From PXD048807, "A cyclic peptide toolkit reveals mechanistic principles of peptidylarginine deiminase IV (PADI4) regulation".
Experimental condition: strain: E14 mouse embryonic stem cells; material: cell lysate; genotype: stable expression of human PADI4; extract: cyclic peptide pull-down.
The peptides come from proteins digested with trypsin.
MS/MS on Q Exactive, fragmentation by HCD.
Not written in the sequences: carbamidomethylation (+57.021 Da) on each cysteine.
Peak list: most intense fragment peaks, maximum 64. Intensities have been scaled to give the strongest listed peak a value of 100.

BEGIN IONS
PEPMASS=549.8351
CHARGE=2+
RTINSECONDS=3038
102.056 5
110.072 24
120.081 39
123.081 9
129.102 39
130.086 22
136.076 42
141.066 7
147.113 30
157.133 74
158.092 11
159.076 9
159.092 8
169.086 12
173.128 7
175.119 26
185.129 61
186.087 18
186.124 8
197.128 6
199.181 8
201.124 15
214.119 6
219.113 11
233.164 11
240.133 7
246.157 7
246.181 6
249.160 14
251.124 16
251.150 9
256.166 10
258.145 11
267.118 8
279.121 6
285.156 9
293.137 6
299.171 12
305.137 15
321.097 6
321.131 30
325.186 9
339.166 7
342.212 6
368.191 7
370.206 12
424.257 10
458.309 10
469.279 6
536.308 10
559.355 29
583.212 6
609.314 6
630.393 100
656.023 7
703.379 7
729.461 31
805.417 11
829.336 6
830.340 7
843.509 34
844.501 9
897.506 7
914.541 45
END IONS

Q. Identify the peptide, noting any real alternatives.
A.
  ALANVATVLAR | very high

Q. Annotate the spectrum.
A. 157.133 (a2+) | 158.092 (y1-NH3+) | 173.128 (int(TV-CO)) | 175.119 (y1+) | 185.129 (b2+) | 186.087 (int(AN)) | 186.124 (int(NV-CO)) | 201.124 (int(TV)) | 214.119 (int(NV)) | 246.157 (y2+) | 256.166 (b3+) | 285.156 (int(ANV)) | 299.171 (int(LAN)) | 342.212 (y3-NH3+) | 370.206 (b4+) | 458.309 (y4+) | 469.279 (b5+) | 559.355 (y5+) | 630.393 (y6+) | 729.461 (y7+) | 843.509 (y8+) | 897.506 (y9-NH3+) | 914.541 (y9+)

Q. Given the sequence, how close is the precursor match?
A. theoretical_mz=549.8351; error=0.0 ppm.

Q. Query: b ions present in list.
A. b2, b3, b4 and b5.